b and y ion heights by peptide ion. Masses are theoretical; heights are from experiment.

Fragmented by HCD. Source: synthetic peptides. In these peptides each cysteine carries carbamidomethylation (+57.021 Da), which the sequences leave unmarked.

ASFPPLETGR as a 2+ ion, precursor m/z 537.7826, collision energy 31
• m/z:159.076; intensity:2; ion:b2+
• m/z:333.188; intensity:3; ion:y3+
• m/z:336.687; intensity:17; ion:y6++
• m/z:385.214; intensity:100; ion:y7++
• m/z:458.748; intensity:2; ion:y8++
• m/z:462.231; intensity:3; ion:y4+
• m/z:575.315; intensity:5; ion:y5+
• m/z:613.334; intensity:1; ion:b6+
• m/z:672.367; intensity:45; ion:y6+
• m/z:769.420; intensity:48; ion:y7+
• m/z:916.489; intensity:3; ion:y8+

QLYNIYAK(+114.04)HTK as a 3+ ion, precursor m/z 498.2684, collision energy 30
• m/z:147.113; intensity:12; ion:y1+
• m/z:242.150; intensity:7; ion:b2+
• m/z:248.160; intensity:21; ion:y2+
• m/z:314.182; intensity:6; ion:y4++
• m/z:349.701; intensity:12; ion:y5++
• m/z:385.219; intensity:31; ion:y3+
• m/z:405.213; intensity:4; ion:b3+
• m/z:431.233; intensity:54; ion:y6++
• m/z:487.775; intensity:33; ion:y7++
• m/z:519.256; intensity:7; ion:b4+
• m/z:544.796; intensity:40; ion:y8++
• m/z:626.328; intensity:47; ion:y9++
• m/z:627.357; intensity:44; ion:y4+
• m/z:632.340; intensity:8; ion:b5+
• m/z:673.846; intensity:4; ion:b10++
• m/z:682.870; intensity:4; ion:y10++
• m/z:698.394; intensity:100; ion:y5+
• m/z:861.458; intensity:93; ion:y6+
• m/z:974.542; intensity:17; ion:y7+
• m/z:1088.585; intensity:5; ion:y8+

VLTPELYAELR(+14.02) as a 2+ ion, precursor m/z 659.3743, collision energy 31
• m/z:189.135; intensity:6; ion:y1+
• m/z:213.160; intensity:51; ion:b2+
• m/z:302.219; intensity:8; ion:y2+
• m/z:314.207; intensity:15; ion:b3+
• m/z:431.261; intensity:6; ion:y3+
• m/z:502.298; intensity:18; ion:y4+
• m/z:502.774; intensity:71; ion:y8++
• m/z:553.298; intensity:27; ion:y9++
• m/z:665.362; intensity:39; ion:y5+
• m/z:778.446; intensity:40; ion:y6+
• m/z:907.488; intensity:23; ion:y7+
• m/z:1004.541; intensity:100; ion:y8+
• m/z:1105.589; intensity:27; ion:y9+
• m/z:1218.673; intensity:2; ion:y10+

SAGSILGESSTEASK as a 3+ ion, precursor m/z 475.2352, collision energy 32
• m/z:147.113; intensity:28; ion:y1+
• m/z:159.076; intensity:100; ion:b2+
• m/z:216.098; intensity:27; ion:b3+
• m/z:234.145; intensity:13; ion:y2+
• m/z:303.130; intensity:25; ion:b4+
• m/z:305.182; intensity:41; ion:y3+
• m/z:416.214; intensity:30; ion:b5+
• m/z:434.225; intensity:22; ion:y4+
• m/z:622.304; intensity:22; ion:y6+
• m/z:709.336; intensity:55; ion:y7+
• m/z:838.379; intensity:14; ion:y8+
• m/z:895.400; intensity:83; ion:y9+
• m/z:990.474; intensity:10; ion:b11+
• m/z:1008.484; intensity:24; ion:y10+

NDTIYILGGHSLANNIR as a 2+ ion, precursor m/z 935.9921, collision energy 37
• m/z:175.119; intensity:12; ion:y1+
• m/z:230.077; intensity:48; ion:b2+
• m/z:288.203; intensity:4; ion:y2+
• m/z:331.125; intensity:44; ion:b3+
• m/z:402.246; intensity:4; ion:y3+
• m/z:444.209; intensity:22; ion:b4+
• m/z:462.754; intensity:2; ion:y8++
• m/z:516.289; intensity:7; ion:y4+
• m/z:519.776; intensity:4; ion:y10++
• m/z:576.318; intensity:9; ion:y11++
• m/z:587.326; intensity:15; ion:y5+
• m/z:607.272; intensity:12; ion:b5+
• m/z:632.860; intensity:2; ion:y12++
• m/z:700.410; intensity:12; ion:y6+
• m/z:787.442; intensity:27; ion:y7+
• m/z:924.501; intensity:14; ion:y8+
• m/z:981.522; intensity:24; ion:y9+
• m/z:1038.544; intensity:100; ion:y10+
• m/z:1151.628; intensity:94; ion:y11+
• m/z:1264.712; intensity:44; ion:y12+
• m/z:1427.775; intensity:43; ion:y13+
• m/z:1540.859; intensity:6; ion:y14+
• m/z:1641.907; intensity:1; ion:y15+

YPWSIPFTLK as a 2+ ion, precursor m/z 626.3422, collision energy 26
• m/z:147.113; intensity:5; ion:y1+
• m/z:260.197; intensity:4; ion:y2+
• m/z:261.123; intensity:18; ion:b2+
• m/z:361.245; intensity:2; ion:y3+
• m/z:447.203; intensity:7; ion:b3+
• m/z:496.284; intensity:11; ion:y8++
• m/z:534.235; intensity:5; ion:b4+
• m/z:544.811; intensity:100; ion:y9++
• m/z:605.366; intensity:46; ion:y5+
• m/z:647.319; intensity:12; ion:b5+
• m/z:718.450; intensity:9; ion:y6+
• m/z:805.482; intensity:29; ion:y7+
• m/z:891.440; intensity:1; ion:b7+
• m/z:991.561; intensity:42; ion:y8+
• m/z:1088.614; intensity:7; ion:y9+
• m/z:1105.572; intensity:1; ion:b9+

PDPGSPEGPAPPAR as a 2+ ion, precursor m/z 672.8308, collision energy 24
• m/z:213.087; intensity:7; ion:b2+
• m/z:367.161; intensity:1; ion:b4+
• m/z:440.262; intensity:5; ion:y4+
• m/z:446.238; intensity:3; ion:y9++
• m/z:454.193; intensity:10; ion:b5+
• m/z:489.754; intensity:1; ion:y10++
• m/z:566.791; intensity:100; ion:y12++
• m/z:608.352; intensity:3; ion:y6+
• m/z:624.304; intensity:6; ion:y13++
• m/z:665.373; intensity:5; ion:y7+
• m/z:680.289; intensity:2; ion:b7+
• m/z:891.468; intensity:20; ion:y9+
• m/z:905.400; intensity:3; ion:b10+
• m/z:978.500; intensity:2; ion:y10+
• m/z:1035.522; intensity:2; ion:y11+
• m/z:1132.575; intensity:9; ion:y12+

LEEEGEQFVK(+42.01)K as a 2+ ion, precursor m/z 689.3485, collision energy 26
• m/z:147.113; intensity:26; ion:y1+
• m/z:243.134; intensity:88; ion:b2+
• m/z:317.218; intensity:47; ion:y2+
• m/z:372.177; intensity:24; ion:b3+
• m/z:416.287; intensity:21; ion:y3+
• m/z:439.243; intensity:2; ion:y7++
• m/z:501.219; intensity:10; ion:b4+
• m/z:503.764; intensity:3; ion:y8++
• m/z:558.241; intensity:3; ion:b5+
• m/z:563.355; intensity:30; ion:y4+
• m/z:568.285; intensity:12; ion:y9++
• m/z:632.806; intensity:8; ion:y10++
• m/z:687.283; intensity:4; ion:b6+
• m/z:691.414; intensity:25; ion:y5+
• m/z:815.342; intensity:5; ion:b7+
• m/z:820.456; intensity:12; ion:y6+
• m/z:877.478; intensity:74; ion:y7+
• m/z:962.410; intensity:4; ion:b8+
• m/z:1006.520; intensity:46; ion:y8+
• m/z:1061.479; intensity:5; ion:b9+
• m/z:1135.563; intensity:100; ion:y9+
• m/z:1231.584; intensity:6; ion:b10+
• m/z:1264.606; intensity:13; ion:y10+

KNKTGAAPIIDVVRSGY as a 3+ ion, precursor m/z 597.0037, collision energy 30
• m/z:182.081; intensity:6; ion:y1+
• m/z:239.103; intensity:1; ion:y2+
• m/z:243.145; intensity:3; ion:b2+
• m/z:326.135; intensity:2; ion:y3+
• m/z:336.195; intensity:5; ion:b7++
• m/z:340.690; intensity:5; ion:y6++
• m/z:384.722; intensity:81; ion:b8++
• m/z:441.264; intensity:63; ion:b9++
• m/z:454.745; intensity:5; ion:y8++
• m/z:482.236; intensity:14; ion:y4+
• m/z:497.806; intensity:14; ion:b10++
• m/z:555.319; intensity:26; ion:b11++
• m/z:559.814; intensity:24; ion:y10++
• m/z:581.304; intensity:44; ion:y5+
• m/z:595.332; intensity:1; ion:y11++
• m/z:600.346; intensity:6; ion:b6+
• m/z:604.854; intensity:5; ion:b12++
• m/z:671.383; intensity:38; ion:b7+
• m/z:680.373; intensity:37; ion:y6+
• m/z:732.438; intensity:2; ion:b14++
• m/z:768.436; intensity:1; ion:b8+
• m/z:795.400; intensity:100; ion:y7+
• m/z:804.465; intensity:2; ion:b16++
• m/z:830.954; intensity:1; ion:y16++
• m/z:881.520; intensity:27; ion:b9+
• m/z:908.484; intensity:63; ion:y8+
• m/z:994.604; intensity:2; ion:b10+
• m/z:1021.568; intensity:11; ion:y9+
• m/z:1109.631; intensity:3; ion:b11+
• m/z:1118.620; intensity:6; ion:y10+

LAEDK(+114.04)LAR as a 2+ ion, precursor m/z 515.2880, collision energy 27
• m/z:175.119; intensity:16; ion:y1+
• m/z:185.128; intensity:47; ion:b2+
• m/z:246.156; intensity:16; ion:y2+
• m/z:314.171; intensity:7; ion:b3+
• m/z:359.240; intensity:13; ion:y3+
• m/z:423.227; intensity:17; ion:y6++
• m/z:429.198; intensity:6; ion:b4+
• m/z:458.746; intensity:48; ion:y7++
• m/z:601.378; intensity:17; ion:y4+
• m/z:671.336; intensity:5; ion:b5+
• m/z:716.405; intensity:40; ion:y5+
• m/z:784.420; intensity:5; ion:b6+
• m/z:845.448; intensity:100; ion:y6+
• m/z:855.457; intensity:7; ion:b7+
• m/z:916.485; intensity:55; ion:y7+